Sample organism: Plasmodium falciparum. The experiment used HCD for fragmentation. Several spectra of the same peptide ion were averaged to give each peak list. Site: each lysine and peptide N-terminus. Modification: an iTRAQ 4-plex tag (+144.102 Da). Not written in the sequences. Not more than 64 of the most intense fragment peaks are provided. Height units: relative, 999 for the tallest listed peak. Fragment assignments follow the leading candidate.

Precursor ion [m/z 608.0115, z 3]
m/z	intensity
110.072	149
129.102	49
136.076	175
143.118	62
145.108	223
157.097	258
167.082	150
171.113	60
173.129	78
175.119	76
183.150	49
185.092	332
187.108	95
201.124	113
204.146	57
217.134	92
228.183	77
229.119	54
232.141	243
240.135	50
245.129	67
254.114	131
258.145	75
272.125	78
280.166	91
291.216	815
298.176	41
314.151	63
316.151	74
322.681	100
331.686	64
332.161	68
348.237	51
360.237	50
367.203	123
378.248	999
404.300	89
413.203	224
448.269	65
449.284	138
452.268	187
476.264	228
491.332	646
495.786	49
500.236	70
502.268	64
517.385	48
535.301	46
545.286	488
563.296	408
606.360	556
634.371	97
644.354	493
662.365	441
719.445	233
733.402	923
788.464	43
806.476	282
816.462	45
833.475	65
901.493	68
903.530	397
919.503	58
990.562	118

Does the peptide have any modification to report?
No, there is none to report.

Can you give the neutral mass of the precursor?
From (m/z − 1.00728) × 3 we get 1821.013 Da.

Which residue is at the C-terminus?
K, lysine.

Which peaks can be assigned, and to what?
* 291.216 = y1
* 378.248 = y2
* 491.332 = y3
* 606.360 = y4
* 719.445 = y5
* 806.476 = y6
* 903.530 = y7
* 452.268 = y7++
* 990.562 = y8
* 495.786 = y8++
* 232.141 = b1
* 476.264 = b3
* 563.296 = b4
* 662.365 = b5
* 733.402 = b6
* 919.503 = b8
* 360.237 = y2-H2O
* 788.464 = y6-H2O
* 545.286 = b4-H2O
* 644.354 = b5-H2O
* 901.493 = b8-H2O
* 204.146 = a1
* 448.269 = a3
* 535.301 = a4
* 634.371 = a5
* 143.118 = int VA-CO
* 157.097 = int SP-CO
* 167.082 = int SP-H2O
* 171.113 = int VA
* 173.129 = int SL-CO
* 185.092 = int SP
* 187.108 = int SV
* 201.124 = int SL
* 217.134 = int PF-CO
* 229.119 = int LD
* 240.135 = int SVA-H2O
* 245.129 = int PF
* 254.114 = int SPS-H2O
* 258.145 = int SVA
* 272.125 = int SPS
* 280.166 = int PSL-H2O
* 298.176 = int PSL
* 314.151 = int PFS-H2O
* 316.151 = int SLD
* 332.161 = int PFS
* 413.203 = int PSLD
* 502.268 = int PFSVA
* 145.108 = intact tag

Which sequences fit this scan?
SPFSVAVSPSLDLSK, 99%